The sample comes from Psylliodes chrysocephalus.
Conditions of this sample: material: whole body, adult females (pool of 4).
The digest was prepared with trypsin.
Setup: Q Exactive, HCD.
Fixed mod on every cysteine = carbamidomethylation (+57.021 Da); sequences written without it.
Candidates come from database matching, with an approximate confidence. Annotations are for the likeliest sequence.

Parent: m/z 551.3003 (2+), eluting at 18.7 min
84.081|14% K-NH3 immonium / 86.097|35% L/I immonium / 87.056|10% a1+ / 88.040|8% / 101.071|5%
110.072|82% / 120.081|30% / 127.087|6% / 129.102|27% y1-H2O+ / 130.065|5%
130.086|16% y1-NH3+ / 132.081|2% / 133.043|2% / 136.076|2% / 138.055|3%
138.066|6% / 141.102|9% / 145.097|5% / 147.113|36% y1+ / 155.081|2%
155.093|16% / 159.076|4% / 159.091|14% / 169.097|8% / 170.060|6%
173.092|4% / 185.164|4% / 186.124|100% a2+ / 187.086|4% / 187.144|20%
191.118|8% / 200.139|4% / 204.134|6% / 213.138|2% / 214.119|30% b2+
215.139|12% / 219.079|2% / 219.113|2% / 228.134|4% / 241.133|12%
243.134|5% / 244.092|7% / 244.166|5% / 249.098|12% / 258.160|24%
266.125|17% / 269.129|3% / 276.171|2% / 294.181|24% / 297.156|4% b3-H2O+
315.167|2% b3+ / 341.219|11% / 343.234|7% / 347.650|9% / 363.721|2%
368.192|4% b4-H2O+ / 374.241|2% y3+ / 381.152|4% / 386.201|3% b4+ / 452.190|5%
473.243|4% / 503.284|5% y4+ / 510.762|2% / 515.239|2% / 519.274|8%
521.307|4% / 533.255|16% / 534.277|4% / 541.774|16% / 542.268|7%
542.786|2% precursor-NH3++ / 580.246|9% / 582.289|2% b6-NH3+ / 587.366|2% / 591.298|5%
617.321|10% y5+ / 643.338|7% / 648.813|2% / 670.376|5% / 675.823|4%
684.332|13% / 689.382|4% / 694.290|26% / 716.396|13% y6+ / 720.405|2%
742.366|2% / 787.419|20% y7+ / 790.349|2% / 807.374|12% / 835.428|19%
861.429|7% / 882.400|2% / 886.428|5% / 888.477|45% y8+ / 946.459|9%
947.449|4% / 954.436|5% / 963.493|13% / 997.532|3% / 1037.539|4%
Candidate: NVTAVNENIK, 0.99
PTMs: none
Formula: C46H80N14O17
Matched intensity: 36%
Bonds covered: 7 of 9
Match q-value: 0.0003
Order not shown by the fragments: N1-V2, N8-I9
Likely co-fragmented peptide: HQDAQNLFK (2+, m/z 550.78): b2+ 266.13, y2+ 294.18, b3+ 381.15, b4+ 452.19, y4+ 521.31, b5+ 580.25, b6+ 694.29, y6+ 720.41, b7+ 807.37, y7+ 835.43, b8+ 954.44, y8+ 963.49